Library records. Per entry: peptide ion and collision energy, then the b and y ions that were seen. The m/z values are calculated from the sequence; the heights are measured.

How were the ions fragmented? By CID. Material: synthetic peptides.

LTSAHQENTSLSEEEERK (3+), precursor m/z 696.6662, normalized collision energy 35
BEGIN PEAKS
215.139 | 4% b2
216.632 | 4% y3^2
303.214 | 20% y2
345.674 | 4% y5^2
373.208 | 2% b4
384.188 | 2% b7^2
432.257 | 15% y3
441.209 | 9% b8^2
453.712 | 9% y7^2
491.733 | 9% b9^2
510.267 | 28% b5
535.249 | 7% b10^2
553.770 | 13% y9^2
561.299 | 26% y4
591.791 | 11% b11^2
604.294 | 17% y10^2
635.307 | 15% b12^2
638.326 | 28% b6
661.315 | 46% y11^2
690.342 | 26% y5
725.836 | 35% y12^2
764.350 | 7% b14^2
767.368 | 7% b7
789.866 | 50% y13^2
819.384 | 26% y6
858.395 | 100% y14^2
881.411 | 15% b8
893.392 | 7% b16^2
893.914 | 43% y15^2
906.416 | 59% y7
937.430 | 85% y16^2
971.443 | 26% b17^2
982.459 | 7% b9
987.954 | 9% y17^2
1019.500 | 15% y8
1069.491 | 7% b10
1106.532 | 7% y9
1182.575 | 9% b11
END PEAKS

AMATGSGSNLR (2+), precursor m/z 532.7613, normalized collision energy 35
BEGIN PEAKS
175.119 | 21% y1
203.085 | 34% b2
274.122 | 21% b3
288.203 | 6% y2
317.169 | 1% y6^2
345.680 | 1% y7^2
375.170 | 34% b4
396.204 | 5% y8^2
402.246 | 9% y3
432.191 | 92% b5
489.278 | 17% y4
497.243 | 9% y10^2
519.223 | 15% b6
546.299 | 48% y5
576.245 | 4% b7
633.331 | 46% y6
663.277 | 4% b8
690.353 | 100% y7
777.320 | 4% b9
791.401 | 83% y8
862.438 | 92% y9
890.404 | 7% b10
END PEAKS

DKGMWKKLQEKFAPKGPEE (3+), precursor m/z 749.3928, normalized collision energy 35
BEGIN PEAKS
374.156 | 7% y3
431.177 | 13% y4
432.191 | 7% b4
501.766 | 4% y9^2
558.305 | 4% b9^2
559.272 | 7% y5
566.288 | 4% y10^2
618.270 | 11% b5
622.826 | 11% b10^2
630.317 | 7% y11^2
656.325 | 74% y6
686.859 | 63% y12^2
727.362 | 30% y7
760.408 | 4% b12^2
795.927 | 41% b13^2
814.954 | 22% y14^2
874.430 | 59% y8
907.994 | 59% y15^2
937.011 | 13% b16^2
973.514 | 20% y16^2
985.538 | 4% b17^2
987.544 | 9% b8
1002.525 | 100% y9
1050.059 | 11% b18^2
1115.603 | 7% b9
1131.568 | 7% y10
1244.646 | 4% b10
1372.711 | 2% y12
1590.846 | 2% b13
END PEAKS

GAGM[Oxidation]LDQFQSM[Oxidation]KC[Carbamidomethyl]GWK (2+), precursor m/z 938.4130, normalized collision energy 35
BEGIN PEAKS
550.244 | 9% y4
561.234 | 6% b6
678.339 | 6% y5
772.355 | 6% y12^2
825.375 | 6% y6
836.361 | 6% b8
845.873 | 6% y13^2
865.360 | 9% b15^2
874.384 | 100% y14^2
909.902 | 6% y15^2
912.407 | 12% y7
1040.465 | 6% y8
1187.534 | 9% y9
1315.592 | 12% y10
1430.619 | 6% y11
END PEAKS

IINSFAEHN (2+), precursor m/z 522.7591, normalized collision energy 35
BEGIN PEAKS
227.175 | 46% b2
270.120 | 4% y2
341.218 | 11% b3
399.162 | 5% y3
409.675 | 6% y7^2
428.250 | 7% b4
456.732 | 3% b8^2
466.217 | 4% y8^2
470.199 | 22% y4
575.319 | 7% b5
617.268 | 15% y5
646.356 | 4% b6
704.300 | 19% y6
775.398 | 2% b7
818.343 | 100% y7
912.457 | 3% b8
931.427 | 3% y8
END PEAKS

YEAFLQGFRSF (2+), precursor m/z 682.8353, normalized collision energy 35
BEGIN PEAKS
253.118 | 8% y2
293.113 | 27% b2
364.150 | 30% b3
409.219 | 26% y3
427.730 | 3% y7^2
501.264 | 5% y8^2
511.219 | 20% b4
536.782 | 50% y9^2
556.288 | 23% y4
600.296 | 35% b10^2
601.304 | 18% y10^2
613.309 | 82% y5
624.303 | 53% b5
741.368 | 100% y6
752.361 | 29% b6
809.383 | 8% b7
854.452 | 41% y7
956.451 | 9% b8
1001.520 | 24% y8
1072.557 | 45% y9
1112.552 | 15% b9
1199.584 | 2% b10
END PEAKS

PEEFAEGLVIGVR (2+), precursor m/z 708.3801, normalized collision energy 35
BEGIN PEAKS
227.103 | 19% b2
274.187 | 4% y2
331.209 | 32% y3
356.145 | 45% b3
357.237 | 6% y7^2
444.293 | 45% y4
503.214 | 34% b4
543.361 | 51% y5
574.251 | 26% b5
595.332 | 6% y11^2
656.445 | 19% y6
659.854 | 4% y12^2
713.467 | 68% y7
760.315 | 8% b7
842.509 | 100% y8
873.399 | 23% b8
913.547 | 85% y9
972.467 | 28% b9
1060.615 | 60% y10
1085.551 | 25% b10
1142.573 | 6% b11
1189.658 | 58% y11
1241.641 | 9% b12
1318.700 | 8% y12
END PEAKS

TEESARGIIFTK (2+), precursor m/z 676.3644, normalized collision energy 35
BEGIN PEAKS
231.098 | 8% b2
248.160 | 20% y2
360.140 | 2% b3
395.229 | 44% y3
422.712 | 3% b8^2
479.254 | 4% b9^2
496.798 | 16% y9^2
508.313 | 21% y4
518.209 | 2% b5
552.788 | 12% b10^2
561.319 | 70% y10^2
603.312 | 5% b11^2
621.397 | 2% y5
625.841 | 6% y11^2
731.332 | 3% b7
834.520 | 4% y7
844.416 | 39% b8
905.557 | 4% y8
957.500 | 100% b9
992.589 | 11% y9
1104.568 | 73% b10
1121.631 | 10% y10
1205.616 | 39% b11
END PEAKS

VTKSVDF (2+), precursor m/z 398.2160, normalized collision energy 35
BEGIN PEAKS
166.086 | 53% y1
201.123 | 33% b2
281.113 | 18% y2
315.676 | 10% b6^2
380.182 | 10% y3
467.214 | 2% y4
515.319 | 14% b5
595.309 | 100% y5
630.346 | 82% b6
696.356 | 51% y6
END PEAKS

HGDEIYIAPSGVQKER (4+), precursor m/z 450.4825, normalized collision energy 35
BEGIN PEAKS
175.119 | 11% y1
187.443 | 7% y4^3
276.624 | 7% b5^2
280.661 | 4% y4^2
300.835 | 14% y8^3
304.162 | 7% y2
324.514 | 21% y9^3
358.156 | 50% b6^2
362.208 | 25% y10^3
402.222 | 71% y7^2
414.698 | 100% b7^2
416.563 | 57% y11^3
432.257 | 96% y3
439.157 | 25% b4
486.267 | 93% y9^2
535.614 | 4% y14^3
542.809 | 96% y10^2
552.241 | 50% b5
554.621 | 25% y15^3
560.315 | 25% y4
570.770 | 7% b11^2
624.341 | 39% y11^2
659.383 | 18% y5
715.305 | 39% b6
716.405 | 36% y6
802.918 | 18% y14^2
803.437 | 25% y7
812.902 | 11% b15^2
828.389 | 14% b7
END PEAKS